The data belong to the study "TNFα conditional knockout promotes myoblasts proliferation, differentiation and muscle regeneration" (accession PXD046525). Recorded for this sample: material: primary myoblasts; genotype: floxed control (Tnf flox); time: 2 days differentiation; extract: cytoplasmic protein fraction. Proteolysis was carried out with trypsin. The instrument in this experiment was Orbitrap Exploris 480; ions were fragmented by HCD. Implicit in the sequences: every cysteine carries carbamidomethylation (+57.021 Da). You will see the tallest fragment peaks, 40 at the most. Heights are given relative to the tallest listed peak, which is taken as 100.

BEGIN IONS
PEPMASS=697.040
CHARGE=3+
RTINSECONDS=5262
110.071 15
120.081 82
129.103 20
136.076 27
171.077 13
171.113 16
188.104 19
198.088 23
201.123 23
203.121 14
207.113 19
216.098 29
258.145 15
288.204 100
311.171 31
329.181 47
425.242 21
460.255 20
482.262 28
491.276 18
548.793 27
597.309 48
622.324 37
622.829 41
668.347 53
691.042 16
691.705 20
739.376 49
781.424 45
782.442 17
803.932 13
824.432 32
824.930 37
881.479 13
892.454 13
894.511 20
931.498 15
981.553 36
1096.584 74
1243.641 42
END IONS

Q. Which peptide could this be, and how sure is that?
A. {"QSLLGLSFFN(+0.98)SILAHGDLR": "very strong"}

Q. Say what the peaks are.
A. 110.07 immonium H; 120.08 immonium F; 171.11 int LG; 188.10 a2; 198.09 b2-H2O; 201.12 int SL; 216.10 b2; 258.15 int GLS; 288.20 y2; 311.17 b3-H2O; 329.18 b3; 425.24 b4-NH3; 460.26 y4; 482.26 b5-NH3; 491.28 y9²⁺; 548.79 y10²⁺; 597.31 y5; 622.32 y11²⁺; 622.83 y11²⁺ isotope; 668.35 y6; 691.04 prec-H2O³⁺; 739.38 y13²⁺; 781.42 y7; 824.43 y15²⁺; 824.93 y15²⁺ isotope; 892.45 b17-H2O²⁺; 894.51 y8; 981.55 y9; 1096.58 y10; 1243.64 y11

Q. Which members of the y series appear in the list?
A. y2, y4, y5, y6, y7, y8, y9, y10, y11, y13 and y15.